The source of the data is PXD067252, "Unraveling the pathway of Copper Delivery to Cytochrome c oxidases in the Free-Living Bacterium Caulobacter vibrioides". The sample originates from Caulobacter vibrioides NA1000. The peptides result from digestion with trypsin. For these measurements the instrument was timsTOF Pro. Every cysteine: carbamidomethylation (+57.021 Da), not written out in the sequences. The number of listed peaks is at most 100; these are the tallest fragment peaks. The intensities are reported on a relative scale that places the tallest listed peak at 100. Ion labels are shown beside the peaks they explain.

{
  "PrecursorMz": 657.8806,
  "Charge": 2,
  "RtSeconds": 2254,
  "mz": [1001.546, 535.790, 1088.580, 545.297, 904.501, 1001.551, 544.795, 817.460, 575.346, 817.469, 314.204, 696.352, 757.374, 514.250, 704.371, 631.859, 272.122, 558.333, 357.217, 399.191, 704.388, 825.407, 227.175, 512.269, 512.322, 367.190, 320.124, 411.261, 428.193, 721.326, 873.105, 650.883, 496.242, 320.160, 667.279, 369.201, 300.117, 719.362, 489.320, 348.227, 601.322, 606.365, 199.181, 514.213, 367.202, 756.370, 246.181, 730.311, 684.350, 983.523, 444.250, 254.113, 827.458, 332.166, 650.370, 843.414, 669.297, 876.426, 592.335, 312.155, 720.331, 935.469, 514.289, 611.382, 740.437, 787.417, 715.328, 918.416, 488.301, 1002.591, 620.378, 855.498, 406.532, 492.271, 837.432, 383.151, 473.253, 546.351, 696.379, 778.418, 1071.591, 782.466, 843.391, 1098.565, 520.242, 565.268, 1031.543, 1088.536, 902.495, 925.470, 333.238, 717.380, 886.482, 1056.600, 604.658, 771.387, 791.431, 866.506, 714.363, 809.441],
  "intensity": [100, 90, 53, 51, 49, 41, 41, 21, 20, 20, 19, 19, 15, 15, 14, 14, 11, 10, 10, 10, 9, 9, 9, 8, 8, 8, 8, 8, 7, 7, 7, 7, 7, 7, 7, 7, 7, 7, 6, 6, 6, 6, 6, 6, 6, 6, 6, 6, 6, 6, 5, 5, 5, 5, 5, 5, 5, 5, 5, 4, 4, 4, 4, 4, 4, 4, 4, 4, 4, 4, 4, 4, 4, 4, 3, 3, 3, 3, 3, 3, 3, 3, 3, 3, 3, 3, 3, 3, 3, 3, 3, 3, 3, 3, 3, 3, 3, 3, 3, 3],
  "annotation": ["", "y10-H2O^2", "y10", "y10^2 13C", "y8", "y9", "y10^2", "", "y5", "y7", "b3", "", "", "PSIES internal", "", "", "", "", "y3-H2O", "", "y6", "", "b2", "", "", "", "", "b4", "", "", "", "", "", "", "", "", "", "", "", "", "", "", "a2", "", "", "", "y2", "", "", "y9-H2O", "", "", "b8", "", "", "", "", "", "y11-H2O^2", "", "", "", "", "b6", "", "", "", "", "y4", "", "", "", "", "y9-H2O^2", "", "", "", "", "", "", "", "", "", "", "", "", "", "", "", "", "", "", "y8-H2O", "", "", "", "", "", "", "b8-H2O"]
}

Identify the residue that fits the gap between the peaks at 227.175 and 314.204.
The match is serine (S): gap 87.029, residue mass 87.032.

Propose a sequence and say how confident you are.
LLSPSIESIEVK (prob. 99%)

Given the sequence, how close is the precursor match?
m/z (calc) = 657.8794; error = +1.8 ppm.

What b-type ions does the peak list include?
b2, b3, b4, b6 and b8.